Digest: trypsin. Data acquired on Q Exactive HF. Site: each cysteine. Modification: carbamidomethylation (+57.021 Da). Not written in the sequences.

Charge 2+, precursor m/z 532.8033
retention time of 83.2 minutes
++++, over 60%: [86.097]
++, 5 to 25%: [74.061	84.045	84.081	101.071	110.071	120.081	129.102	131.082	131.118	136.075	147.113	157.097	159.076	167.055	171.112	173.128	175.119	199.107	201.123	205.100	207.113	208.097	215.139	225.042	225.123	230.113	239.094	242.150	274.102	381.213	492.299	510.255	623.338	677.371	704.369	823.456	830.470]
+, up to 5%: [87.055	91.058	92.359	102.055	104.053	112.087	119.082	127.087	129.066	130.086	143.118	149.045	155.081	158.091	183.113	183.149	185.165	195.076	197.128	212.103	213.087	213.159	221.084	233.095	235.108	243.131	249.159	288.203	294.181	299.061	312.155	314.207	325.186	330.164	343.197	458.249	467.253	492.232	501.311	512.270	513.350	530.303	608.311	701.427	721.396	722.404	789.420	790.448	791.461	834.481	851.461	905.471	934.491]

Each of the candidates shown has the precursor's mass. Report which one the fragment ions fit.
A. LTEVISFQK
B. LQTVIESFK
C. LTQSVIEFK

B = LQTVIESFK. Totals of matched b and y ions: 3 for A, 9 for B and 5 for C.

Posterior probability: 99%
Fragment assignments: 86.097 = L/I immonium; 120.081 = F immonium; 823.456 = y7; 242.150 = b2; 147.113 = y1; 129.102 = y1-18; 381.213 = y3; 623.338 = y5; 84.045 = E-18 immonium; 510.255 = y4; 84.081 = K-17 immonium; 225.123 = b2-17; 74.061 = T immonium; 101.071 = Q immonium; 722.404 = y6; 294.181 = y2; 130.086 = y1-17; 102.055 = E immonium; 934.491 = y8-17; 330.164 = internal IES; 343.197 = b3; 325.186 = b3-18; 314.207 = internal TVI; 312.155 = internal IES-18; 467.253 = y8-18(2+)